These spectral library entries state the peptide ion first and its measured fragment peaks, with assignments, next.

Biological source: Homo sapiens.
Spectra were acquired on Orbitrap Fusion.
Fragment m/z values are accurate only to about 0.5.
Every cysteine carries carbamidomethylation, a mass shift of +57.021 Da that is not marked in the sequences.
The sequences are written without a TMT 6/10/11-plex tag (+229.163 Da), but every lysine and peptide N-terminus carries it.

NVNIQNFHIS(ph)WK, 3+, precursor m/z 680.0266
376.35: 17 "y1"
377.10: 16
386.10: 12
391.32: 12
441.38: 33
468.08: 16
476.74: 25
490.32: 29
506.34: 20
515.24: 15
519.12: 12
530.34: 62 "b7(2+)"
557.22: 22 "b3"
562.23: 19 "y2"
563.28: 14
570.03: 17
576.40: 20
582.37: 13
584.67: 26
585.50: 34
590.40: 40
598.67: 79 "b8(2+)"
599.38: 69
611.26: 14
627.17: 25
628.33: 13
629.28: 15
631.23: 59
635.68: 64
636.52: 34
641.81: 100
653.83: 61
655.87: 29
659.33: 70
668.30: 45
670.33: 15 "b4"
671.38: 18
672.70: 17
690.29: 91
691.00: 14
700.12: 14
704.93: 15
726.65: 14
729.29: 28 "y3"
741.24: 12 "y9(2+)"
744.37: 71 "y4-H3PO4"
745.42: 69
758.19: 17
761.98: 14
775.16: 20
782.91: 40 "b11-H3PO4(2+)"
783.60: 29
785.47: 19
802.18: 19
881.90: 33
893.26: 28
894.97: 15
912.53: 32 "b6"
938.16: 13
966.04: 13
980.43: 16
1006.43: 20
1059.47: 28 "b7"
1060.48: 35
Assignment confidence: high, 99%